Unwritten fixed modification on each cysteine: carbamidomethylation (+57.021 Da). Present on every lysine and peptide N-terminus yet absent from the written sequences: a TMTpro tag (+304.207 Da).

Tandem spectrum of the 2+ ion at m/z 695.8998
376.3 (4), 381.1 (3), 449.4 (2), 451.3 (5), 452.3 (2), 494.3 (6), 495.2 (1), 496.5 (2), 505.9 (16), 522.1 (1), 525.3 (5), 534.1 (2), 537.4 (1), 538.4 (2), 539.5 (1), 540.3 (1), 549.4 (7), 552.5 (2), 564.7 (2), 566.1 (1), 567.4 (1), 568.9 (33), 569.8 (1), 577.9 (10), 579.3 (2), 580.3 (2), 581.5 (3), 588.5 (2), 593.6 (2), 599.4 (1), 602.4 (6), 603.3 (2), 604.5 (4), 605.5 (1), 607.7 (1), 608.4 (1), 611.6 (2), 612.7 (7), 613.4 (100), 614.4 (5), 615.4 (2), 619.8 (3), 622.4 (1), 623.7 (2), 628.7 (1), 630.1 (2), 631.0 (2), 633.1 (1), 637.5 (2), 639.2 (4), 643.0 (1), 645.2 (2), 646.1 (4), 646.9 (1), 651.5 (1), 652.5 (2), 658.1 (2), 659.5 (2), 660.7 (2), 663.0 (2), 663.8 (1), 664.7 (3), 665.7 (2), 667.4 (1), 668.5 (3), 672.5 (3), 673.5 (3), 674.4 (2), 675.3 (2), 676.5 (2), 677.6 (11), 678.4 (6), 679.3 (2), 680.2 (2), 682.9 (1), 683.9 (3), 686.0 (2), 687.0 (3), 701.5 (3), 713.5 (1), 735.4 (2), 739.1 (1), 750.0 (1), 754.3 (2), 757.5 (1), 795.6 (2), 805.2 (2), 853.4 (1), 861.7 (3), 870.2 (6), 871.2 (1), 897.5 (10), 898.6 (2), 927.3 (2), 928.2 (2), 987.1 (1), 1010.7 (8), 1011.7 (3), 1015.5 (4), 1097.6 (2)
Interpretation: APEVPVISGAF
Conf.: high, 90%
Modifications: only the fixed ones | Calculated monoisotopic mass: 1389.7829 Da | Matched intensity: 13% | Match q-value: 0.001 | Measured neutral mass: 1389.785 Da | Order not fixed by the main ion series: P2-E3, P5-V6, S8-F11
Peaks accounted for: 376.3 b1, 381.1 y4, 494.3 y5, 495.2 y5 isotope, 602.4 b3, 603.3 b3 isotope, 687.0 prec-H2O 2+, 701.5 b4, 897.5 b6, 898.6 b6 isotope, 1010.7 b7, 1011.7 b7 isotope, 1015.5 y10

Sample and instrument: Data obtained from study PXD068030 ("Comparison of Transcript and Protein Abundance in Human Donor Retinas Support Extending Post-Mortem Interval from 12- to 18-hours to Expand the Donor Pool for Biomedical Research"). The sample was obtained from Homo sapiens. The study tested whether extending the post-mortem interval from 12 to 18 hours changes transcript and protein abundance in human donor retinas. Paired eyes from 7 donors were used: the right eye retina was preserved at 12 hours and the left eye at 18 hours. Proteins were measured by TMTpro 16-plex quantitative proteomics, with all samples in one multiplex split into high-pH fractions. Experimental condition: material: retina (macular punch inferior to fovea); mixed in multiplex: post-mortem interval 12 h and 18 h, 7 donors; fraction: high pH fraction 23% acetonitrile. The digestion used trypsin. Data were collected with CID fragmentation on Orbitrap Eclipse. Fragment tolerance: 0.5 m/z.